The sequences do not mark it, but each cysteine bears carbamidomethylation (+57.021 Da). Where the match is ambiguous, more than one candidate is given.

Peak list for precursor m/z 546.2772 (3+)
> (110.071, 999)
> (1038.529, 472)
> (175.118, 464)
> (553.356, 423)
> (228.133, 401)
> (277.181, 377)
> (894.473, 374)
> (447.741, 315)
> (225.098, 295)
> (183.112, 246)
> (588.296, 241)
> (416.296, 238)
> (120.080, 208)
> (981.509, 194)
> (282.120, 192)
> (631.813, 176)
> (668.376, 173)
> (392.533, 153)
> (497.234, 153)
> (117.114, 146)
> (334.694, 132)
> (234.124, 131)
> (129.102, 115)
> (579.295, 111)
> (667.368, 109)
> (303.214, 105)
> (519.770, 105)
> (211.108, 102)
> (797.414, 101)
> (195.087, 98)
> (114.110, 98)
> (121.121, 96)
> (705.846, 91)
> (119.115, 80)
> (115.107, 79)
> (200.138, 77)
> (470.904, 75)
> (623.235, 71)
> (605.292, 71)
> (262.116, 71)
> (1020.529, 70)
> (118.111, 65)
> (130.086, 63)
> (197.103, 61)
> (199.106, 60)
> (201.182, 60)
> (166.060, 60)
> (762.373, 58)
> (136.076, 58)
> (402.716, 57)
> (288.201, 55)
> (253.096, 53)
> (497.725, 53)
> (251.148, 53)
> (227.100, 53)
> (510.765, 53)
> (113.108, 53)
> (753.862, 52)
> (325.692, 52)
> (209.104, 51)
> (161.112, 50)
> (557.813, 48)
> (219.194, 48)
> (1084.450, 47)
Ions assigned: y1 = 175.118, y2 = 303.214, y3 = 416.296, y4 = 553.356, y4 2+ = 277.181, y5 = 668.376, y5 2+ = 334.694, y6 = 797.414, y7 = 894.473, y7 2+ = 447.741, y8 = 981.509, y9 = 1038.529, y9 2+ = 519.770, y10 2+ = 588.296, y11 2+ = 631.813, y13 2+ = 762.373, b2 = 228.133, y5-H2O 2+ = 325.692, y9-H2O = 1020.529, y9-H2O 2+ = 510.765, y10-H2O 2+ = 579.295, y13-NH3 2+ = 753.862, b2-NH3 = 211.108, a2 = 200.138, internal HG = 195.087, internal SH-CO = 197.103, internal PE-CO = 199.106, internal SH = 225.098, internal PE = 227.100, internal NF-CO = 234.124, internal HL = 251.148, internal NF = 262.116, internal SHG = 282.120, imm H = 110.071, imm F = 120.080
Possible identities:
  LNFSHGSPEDHLKR (confidence 99%)
Modified residues: none | Formula: C71H109N23O22 | Monoisotopic mass: 1635.8118 Da | Precursor mass error: -1.2 ppm | Intensity explained: 75% | Bonds covered: 13 of 13 | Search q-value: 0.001 | Neutral mass: 1635.810 Da | Order taken from the database: none

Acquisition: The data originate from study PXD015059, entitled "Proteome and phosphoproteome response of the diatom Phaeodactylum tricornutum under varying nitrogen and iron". Protein cleavage by trypsin. Instrument: LTQ Orbitrap Velos.